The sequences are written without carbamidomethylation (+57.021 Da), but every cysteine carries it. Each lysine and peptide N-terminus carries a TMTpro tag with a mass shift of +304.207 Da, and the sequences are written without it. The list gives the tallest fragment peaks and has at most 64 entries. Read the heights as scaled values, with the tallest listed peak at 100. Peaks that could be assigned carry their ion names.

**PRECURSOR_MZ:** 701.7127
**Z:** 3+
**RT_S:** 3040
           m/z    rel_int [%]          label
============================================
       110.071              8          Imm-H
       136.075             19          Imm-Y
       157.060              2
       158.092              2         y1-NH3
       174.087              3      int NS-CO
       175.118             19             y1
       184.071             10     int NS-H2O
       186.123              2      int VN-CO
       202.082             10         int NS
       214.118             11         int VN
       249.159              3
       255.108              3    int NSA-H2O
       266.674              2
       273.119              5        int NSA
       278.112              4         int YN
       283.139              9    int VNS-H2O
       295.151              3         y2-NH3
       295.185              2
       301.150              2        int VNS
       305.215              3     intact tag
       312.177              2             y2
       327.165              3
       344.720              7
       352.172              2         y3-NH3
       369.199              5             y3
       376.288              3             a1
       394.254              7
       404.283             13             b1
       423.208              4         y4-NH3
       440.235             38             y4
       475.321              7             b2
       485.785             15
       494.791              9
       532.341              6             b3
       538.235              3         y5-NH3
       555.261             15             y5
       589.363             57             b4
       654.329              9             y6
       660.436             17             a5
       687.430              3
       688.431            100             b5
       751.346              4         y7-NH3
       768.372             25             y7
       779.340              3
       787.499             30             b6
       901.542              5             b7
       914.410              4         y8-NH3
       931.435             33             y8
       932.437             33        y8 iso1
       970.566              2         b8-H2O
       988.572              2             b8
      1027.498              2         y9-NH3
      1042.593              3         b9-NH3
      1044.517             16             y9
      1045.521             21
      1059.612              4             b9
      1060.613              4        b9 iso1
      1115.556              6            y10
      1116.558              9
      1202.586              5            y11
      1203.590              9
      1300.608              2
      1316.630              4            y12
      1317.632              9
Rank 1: VAGGVVNSALYNVDAGHR [near certain, 99%]
Mods: only the fixed ones
Elemental formula: C85[13C]7H148N26[15N]2O28
Mass error: -1.5 ppm
Explained intensity: 84%
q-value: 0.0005
Protein's organism: Homo sapiens
Neutral mass: 2102.116 Da
Termini: one end was not made by the enzyme
Order not fixed by the main ion series: none

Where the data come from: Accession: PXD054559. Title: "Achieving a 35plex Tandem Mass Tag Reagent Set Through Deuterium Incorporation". The biological source of the sample is Homo sapiens. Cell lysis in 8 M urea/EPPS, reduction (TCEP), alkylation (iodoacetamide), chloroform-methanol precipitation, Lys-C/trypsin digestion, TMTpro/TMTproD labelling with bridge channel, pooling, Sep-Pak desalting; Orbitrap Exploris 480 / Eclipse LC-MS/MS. The sample: material: cells. Digestion protease: trypsin. Precursor fragmentation: HCD.